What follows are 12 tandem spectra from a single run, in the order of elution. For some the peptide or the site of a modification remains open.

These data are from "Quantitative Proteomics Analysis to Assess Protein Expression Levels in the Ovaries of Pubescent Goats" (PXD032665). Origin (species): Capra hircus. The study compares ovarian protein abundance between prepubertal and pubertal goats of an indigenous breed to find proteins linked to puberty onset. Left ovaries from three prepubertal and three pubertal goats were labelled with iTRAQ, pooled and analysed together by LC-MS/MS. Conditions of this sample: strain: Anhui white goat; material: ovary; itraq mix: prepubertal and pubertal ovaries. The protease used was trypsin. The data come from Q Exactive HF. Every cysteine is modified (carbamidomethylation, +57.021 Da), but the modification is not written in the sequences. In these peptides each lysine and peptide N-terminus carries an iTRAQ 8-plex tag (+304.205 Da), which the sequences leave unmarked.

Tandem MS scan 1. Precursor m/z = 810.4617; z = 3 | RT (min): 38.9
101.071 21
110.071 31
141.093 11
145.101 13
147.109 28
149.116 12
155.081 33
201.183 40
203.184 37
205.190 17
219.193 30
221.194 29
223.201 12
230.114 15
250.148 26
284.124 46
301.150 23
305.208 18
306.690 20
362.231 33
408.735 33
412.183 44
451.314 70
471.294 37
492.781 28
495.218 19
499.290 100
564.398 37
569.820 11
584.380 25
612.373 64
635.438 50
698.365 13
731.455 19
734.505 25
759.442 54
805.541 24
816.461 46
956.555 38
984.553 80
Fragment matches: 101.071: imm. Q; 110.071: imm. H; 155.081: internal-GP; 230.114: internal-QT; 250.148: b2^2; 284.124: internal-PGE; 301.150: internal-TQA; 306.690: b3^2; 362.231: b1; 408.735: b5^2; 412.183: internal-PGEQ; 451.314: y1; 471.294: a2; 492.781: b7^2; 499.290: b2; 564.398: y2; 569.820: b9^2; 584.380: a3; 612.373: b3; 635.438: y3; 698.365: b11^2; 734.505: y4; 759.442: b4; 805.541: y5; 816.461: b5; 956.555: a7; 984.553: b7
Best match: GHLFGPAPGEQTQAVAIK
Confidence: near certain
Could also be: none close
Bond coverage: 13 of 17

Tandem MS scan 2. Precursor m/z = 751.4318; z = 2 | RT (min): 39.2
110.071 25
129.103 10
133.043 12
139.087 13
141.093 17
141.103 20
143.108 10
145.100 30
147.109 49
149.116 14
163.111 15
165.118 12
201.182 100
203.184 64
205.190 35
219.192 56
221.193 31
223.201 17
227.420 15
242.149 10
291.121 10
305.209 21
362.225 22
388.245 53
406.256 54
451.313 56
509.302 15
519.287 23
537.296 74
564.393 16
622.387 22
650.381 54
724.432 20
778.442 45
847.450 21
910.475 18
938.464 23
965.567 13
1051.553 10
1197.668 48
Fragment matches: 133.043: imm. C(cam); 305.209: cleaved tag; 406.256: b1; 451.313: y1; 509.302: a2; 519.287: b2-H2O; 537.296: b2; 564.393: y2; 622.387: a3; 650.381: b3; 724.432: y3; 778.442: b4; 910.475: a5; 938.464: b5; 965.567: y5; 1051.553: b6
Best match: TMLQCLK
Confidence: near certain
Could also be: none close
Bond coverage: 6 of 6

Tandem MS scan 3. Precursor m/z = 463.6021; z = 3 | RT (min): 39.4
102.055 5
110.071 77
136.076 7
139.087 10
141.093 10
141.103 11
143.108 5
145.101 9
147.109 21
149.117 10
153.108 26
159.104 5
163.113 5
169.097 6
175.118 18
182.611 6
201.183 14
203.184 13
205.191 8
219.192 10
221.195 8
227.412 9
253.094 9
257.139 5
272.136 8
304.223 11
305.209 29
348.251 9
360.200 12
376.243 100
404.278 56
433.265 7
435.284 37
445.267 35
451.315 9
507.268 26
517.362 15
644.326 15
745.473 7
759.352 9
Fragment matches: 110.071: imm. H; 175.118: y1; 272.136: y2-NH3; 305.209: cleaved tag; 360.200: y3; 404.278: b1; 507.268: y4; 517.362: b2; 644.326: y5; 745.473: b4; 759.352: y6
Best match: VLLDHFANR
Confidence: near certain
Could also be: none close
Bond coverage: 7 of 8

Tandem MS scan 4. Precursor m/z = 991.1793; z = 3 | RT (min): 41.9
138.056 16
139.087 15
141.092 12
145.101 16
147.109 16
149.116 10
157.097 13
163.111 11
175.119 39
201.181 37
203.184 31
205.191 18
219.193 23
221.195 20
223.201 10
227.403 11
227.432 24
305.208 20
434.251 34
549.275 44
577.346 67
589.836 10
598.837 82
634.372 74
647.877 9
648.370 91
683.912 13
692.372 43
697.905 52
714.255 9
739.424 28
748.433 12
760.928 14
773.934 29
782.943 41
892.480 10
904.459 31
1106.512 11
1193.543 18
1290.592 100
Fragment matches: 157.097: internal-GV; 175.119: y1; 434.251: b1; 549.275: b2; 577.346: y5; 589.836: b6-H2O^2; 598.837: b6^2; 648.370: b7^2; 692.372: y6; 697.905: b8^2; 739.424: b9-H2O^2; 748.433: b9^2; 782.943: b10-H2O^2; 904.459: y8; 1106.512: y10; 1193.543: y11; 1290.592: y12
Best match: EDKGTGVVTSVPSDSPDDFAALR
Confidence: near certain
Could also be: none close
Bond coverage: 13 of 22

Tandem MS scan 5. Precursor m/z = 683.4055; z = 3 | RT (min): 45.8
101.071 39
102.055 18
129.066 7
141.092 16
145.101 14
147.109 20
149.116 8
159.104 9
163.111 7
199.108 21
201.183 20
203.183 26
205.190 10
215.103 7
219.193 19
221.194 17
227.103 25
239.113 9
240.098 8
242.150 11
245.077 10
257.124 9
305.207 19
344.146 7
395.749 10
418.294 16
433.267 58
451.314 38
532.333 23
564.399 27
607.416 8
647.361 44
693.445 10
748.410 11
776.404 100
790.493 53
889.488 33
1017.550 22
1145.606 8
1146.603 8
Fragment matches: 101.071: imm. Q; 102.055: imm. E; 199.108: internal-PE-CO; 215.103: internal-VD; 227.103: internal-PE; 242.150: internal-LQ; 245.077: internal-DE; 257.124: internal-QQ; 395.749: y4^2; 433.267: b1; 451.314: y1; 532.333: b2; 564.399: y2; 647.361: b3; 693.445: y3; 748.410: a4; 776.404: b4; 790.493: y4; 889.488: b5; 1017.550: b6; 1145.606: b7; 1146.603: b7+i
Best match: QVDELQQLPELK
Confidence: very likely
Could also be: none close
Bond coverage: 11 of 11

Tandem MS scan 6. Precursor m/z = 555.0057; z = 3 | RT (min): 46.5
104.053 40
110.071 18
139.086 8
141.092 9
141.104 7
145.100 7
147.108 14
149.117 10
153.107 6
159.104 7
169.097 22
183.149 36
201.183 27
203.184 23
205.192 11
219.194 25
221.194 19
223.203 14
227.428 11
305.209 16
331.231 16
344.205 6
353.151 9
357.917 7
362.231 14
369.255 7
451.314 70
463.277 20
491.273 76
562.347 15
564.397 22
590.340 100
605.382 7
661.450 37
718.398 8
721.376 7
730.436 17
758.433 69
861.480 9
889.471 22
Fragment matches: 104.053: imm. M; 169.097: internal-PA; 305.209: cleaved tag; 331.231: y3^2; 362.231: b1; 451.314: y1; 463.277: a2; 491.273: b2; 562.347: a3; 564.397: y2; 590.340: b3; 661.450: y3; 730.436: a5; 758.433: b5; 889.471: b6
Best match: GEVPAMLPLK
Confidence: near certain
Could also be: none close
Bond coverage: 8 of 9

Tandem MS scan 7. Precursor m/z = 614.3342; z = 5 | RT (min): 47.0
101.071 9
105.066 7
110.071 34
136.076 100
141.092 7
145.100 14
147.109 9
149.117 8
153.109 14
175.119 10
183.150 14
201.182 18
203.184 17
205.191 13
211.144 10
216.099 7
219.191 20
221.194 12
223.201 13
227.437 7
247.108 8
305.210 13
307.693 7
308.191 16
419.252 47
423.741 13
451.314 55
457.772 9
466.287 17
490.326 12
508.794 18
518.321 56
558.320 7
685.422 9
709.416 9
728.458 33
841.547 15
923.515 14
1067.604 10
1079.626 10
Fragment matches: 101.071: imm. Q; 110.071: imm. H; 136.076: imm. Y; 183.150: internal-PI-CO; 211.144: internal-PI; 216.099: internal-SQ; 305.210: cleaved tag; 307.693: y2^2; 419.252: b1; 451.314: y1; 490.326: a2; 518.321: b2; 685.422: y3; 728.458: b4; 841.547: b5; 1067.604: y7
Best match: NVPILYTASQACLQHPDVAAYK
Confidence: very likely
Could also be: none close
Bond coverage: 8 of 21

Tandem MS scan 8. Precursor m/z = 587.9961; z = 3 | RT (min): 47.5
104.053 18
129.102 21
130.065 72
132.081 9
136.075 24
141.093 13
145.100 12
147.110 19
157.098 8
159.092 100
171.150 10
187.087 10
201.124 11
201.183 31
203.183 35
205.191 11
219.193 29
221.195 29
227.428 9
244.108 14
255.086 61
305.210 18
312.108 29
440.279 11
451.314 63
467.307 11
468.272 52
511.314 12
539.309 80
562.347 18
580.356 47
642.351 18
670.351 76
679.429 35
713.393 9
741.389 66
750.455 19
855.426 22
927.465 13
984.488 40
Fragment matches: 104.053: imm. M; 129.102: internal-GV-CO; 136.075: imm. Y; 157.098: internal-GV; 159.092: imm. W; 244.108: internal-WG; 305.210: cleaved tag; 440.279: a1; 451.314: y1; 468.272: b1; 511.314: a2; 539.309: b2; 562.347: y2-H2O; 580.356: y2; 642.351: a3; 670.351: b3; 679.429: y3; 713.393: a4; 741.389: b4; 927.465: b5; 984.488: b6
Best match: YAMAWGVVEK
Confidence: near certain
Could also be: none close
Bond coverage: 9 of 9

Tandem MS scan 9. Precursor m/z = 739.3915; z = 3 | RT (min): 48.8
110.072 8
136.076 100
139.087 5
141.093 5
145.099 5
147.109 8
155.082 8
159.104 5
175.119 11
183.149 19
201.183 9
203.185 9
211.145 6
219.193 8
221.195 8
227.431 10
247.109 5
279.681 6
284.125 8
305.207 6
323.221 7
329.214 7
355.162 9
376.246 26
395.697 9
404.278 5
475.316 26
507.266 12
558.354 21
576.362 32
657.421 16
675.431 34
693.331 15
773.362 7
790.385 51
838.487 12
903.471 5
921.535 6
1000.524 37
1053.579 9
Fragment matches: 136.076: imm. Y; 155.082: internal-PG; 175.119: y1; 183.149: internal-PL-CO; 211.145: internal-PL; 284.125: internal-PGE; 355.162: internal-PGEA; 376.246: b1; 395.697: y7^2; 475.316: b2; 507.266: y4; 558.354: b3-H2O; 576.362: b3; 657.421: b4-H2O; 675.431: b4; 693.331: y6; 773.362: y7-NH3; 790.385: y7; 838.487: b5; 903.471: y8; 921.535: b6-H2O; 1000.524: y9; 1053.579: b7
Best match: AVTVYTNYPLPGEAFNR
Confidence: near certain
Could also be: none close
Bond coverage: 12 of 16; Source protein: Glycogen debranching enzyme (AGL, A0A452FWP3)

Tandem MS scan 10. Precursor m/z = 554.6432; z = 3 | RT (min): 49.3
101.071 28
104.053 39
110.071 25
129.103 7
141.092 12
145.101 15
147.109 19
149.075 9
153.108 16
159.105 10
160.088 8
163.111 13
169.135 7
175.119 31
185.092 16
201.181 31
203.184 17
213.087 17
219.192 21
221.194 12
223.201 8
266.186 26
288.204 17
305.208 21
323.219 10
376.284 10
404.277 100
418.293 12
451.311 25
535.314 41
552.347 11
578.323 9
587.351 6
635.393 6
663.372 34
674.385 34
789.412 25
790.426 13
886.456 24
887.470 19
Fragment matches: 101.071: imm. Q; 104.053: imm. M; 175.119: y1; 185.092: internal-PD-CO; 213.087: internal-PD; 288.204: y2; 376.284: a1; 404.277: b1; 535.314: b2; 587.351: y5; 635.393: a3; 663.372: b3; 674.385: y6; 789.412: y7; 886.456: y8
Best match: VMQLPDSGLEIR
Confidence: near certain
Could also be: none close
Bond coverage: 9 of 11

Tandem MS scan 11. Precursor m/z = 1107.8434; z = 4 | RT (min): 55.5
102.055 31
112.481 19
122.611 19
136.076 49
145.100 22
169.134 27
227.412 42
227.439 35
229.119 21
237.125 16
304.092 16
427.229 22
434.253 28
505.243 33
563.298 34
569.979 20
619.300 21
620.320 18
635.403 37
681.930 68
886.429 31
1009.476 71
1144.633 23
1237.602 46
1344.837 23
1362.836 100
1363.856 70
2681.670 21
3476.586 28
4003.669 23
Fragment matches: 102.055: imm. E; 136.076: imm. Y; 229.119: internal-EV; 434.253: b1; 563.298: b2; 620.320: b3; 635.403: y3; 681.930: y7^2; 1009.476: b6; 1237.602: b8; 1344.837: y7-H2O; 1362.836: y7
Best match: EEGPYEVEVTYDGIPVPGSPFSLEAVPPTKPSK
Confidence: toss-up
Could also be: none close

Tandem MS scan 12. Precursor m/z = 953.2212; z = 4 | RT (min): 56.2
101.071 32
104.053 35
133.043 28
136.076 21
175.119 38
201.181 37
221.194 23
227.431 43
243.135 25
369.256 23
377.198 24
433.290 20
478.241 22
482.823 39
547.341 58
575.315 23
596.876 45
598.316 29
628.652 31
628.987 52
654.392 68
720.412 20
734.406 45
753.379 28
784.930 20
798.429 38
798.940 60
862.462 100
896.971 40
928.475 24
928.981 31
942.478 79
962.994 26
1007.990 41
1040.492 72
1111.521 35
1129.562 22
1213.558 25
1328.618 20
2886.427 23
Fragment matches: 101.071: imm. Q; 104.053: imm. M; 133.043: imm. C(cam); 175.119: y1; 243.135: internal-LE; 369.256: b1^2; 377.198: y3; 433.290: b2^2; 478.241: y4; 482.823: b3^2; 547.341: b4^2; 596.876: b5^2; 654.392: b6^2; 734.406: b7^2; 753.379: y6; 798.429: b8^2; 862.462: b9^2; 942.478: b10^2; 1007.990: b11^2; 1040.492: y9; 1111.521: y10
Best match: KQVEVDCQQCMLEILDTAGTEQFTAMR
Confidence: near certain
Could also be: none close
Bond coverage: 17 of 26; Source protein: small monomeric GTPase (RAP1A, A0A452F1G6)